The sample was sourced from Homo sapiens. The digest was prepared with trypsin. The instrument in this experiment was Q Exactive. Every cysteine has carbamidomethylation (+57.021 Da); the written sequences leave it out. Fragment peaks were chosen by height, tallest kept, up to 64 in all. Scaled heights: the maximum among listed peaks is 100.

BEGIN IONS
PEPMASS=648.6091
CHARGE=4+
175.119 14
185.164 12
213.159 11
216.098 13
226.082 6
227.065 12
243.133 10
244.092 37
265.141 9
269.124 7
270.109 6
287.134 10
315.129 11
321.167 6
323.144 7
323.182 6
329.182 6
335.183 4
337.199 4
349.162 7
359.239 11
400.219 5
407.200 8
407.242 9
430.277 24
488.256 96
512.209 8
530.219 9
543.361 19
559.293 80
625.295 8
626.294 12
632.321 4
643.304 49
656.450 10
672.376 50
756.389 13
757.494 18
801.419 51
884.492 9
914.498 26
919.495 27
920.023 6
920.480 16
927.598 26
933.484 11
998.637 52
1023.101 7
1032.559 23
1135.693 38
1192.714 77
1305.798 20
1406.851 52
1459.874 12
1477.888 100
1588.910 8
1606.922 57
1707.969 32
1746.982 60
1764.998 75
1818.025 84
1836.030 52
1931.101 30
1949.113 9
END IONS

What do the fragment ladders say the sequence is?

Precursor (4+) at m/z 648.6091: neutral mass 2590.407 Da.

Start at 19.018 (water plus a proton) and follow the y series from the C-terminus:
y1 175.119: +156.101 = R
y3 359.239: +184.120 = a gap that could be A + L/I
y4 430.277: +71.038 = A
y5 543.361: +113.084 = L/I
y6 656.450: +113.089 = L/I
y7 757.494: +101.044 = T
y? 927.598: +170.104 = a gap that could be A + V, or G + L/I
y? 998.637: +71.039 = A
y? 1135.693: +137.056 = H
y? 1192.714: +57.021 = G
y? 1305.798: +113.084 = L/I
y? 1406.851: +101.053 = T
y? 1477.888: +71.037 = A
y? 1606.922: +129.034 = E
y? 1707.969: +101.047 = T
y? 1764.998: +57.029 = G
y? 1836.030: +71.032 = A
y? 1949.113: +113.083 = L/I
MH+ - last y ion: 642.30 = a stretch that the mass alone does not identify

b series from the N-terminal end, starting value H+ (1.007):
b2 244.092: +243.085 = a gap that could be D + Q, or E + N, or G + W
b3 315.129: +71.037 = A
b5 530.219: +215.090 = a gap that could be N + T, or Q + S
b6 643.304: +113.085 = L/I
b7 756.389: +113.085 = L/I

Partial sequence: [243.085]A[215.090]LLAGTEATLGHA[170.104]TLLA[184.120]R. Read L as L or I.

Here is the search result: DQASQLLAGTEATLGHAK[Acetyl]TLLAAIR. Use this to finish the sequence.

243.085: DQ, 243.086 by calculation
215.090: SQ, 215.091 by calculation
170.104: K[Acetyl], 170.106 by calculation
184.120: AI, 184.121 by calculation
Whole peptide: calculated 2590.408 Da, measured 2590.407.

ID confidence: highly likely, 90%
Peak identities:
1477.888  y14
1818.025  y18-H2O
1192.714  y11
1764.998  y17
1746.982  y17-H2O
1606.922  y15
1406.851  y13
1836.030  y18
998.637  y9
643.304  b6
1135.693  y10
244.092  b2
1707.969  y16
1931.101  y19-H2O
927.598  y8
430.277  y4
1305.798  y12
543.361  y5
757.494  y7
175.119  y1
756.389  b7
216.098  a2
1459.874  y14-H2O
227.065  b2-NH3
315.129  b3
359.239  y3
656.450  y6
287.134  a3
1949.113  y19
530.219  b5
625.295  b6-H2O
512.209  b5-H2O
1588.910  y15-H2O
1023.101  y20-NH3 2+
226.082  b2-H2O
329.182  internal SQL
400.219  internal ASQL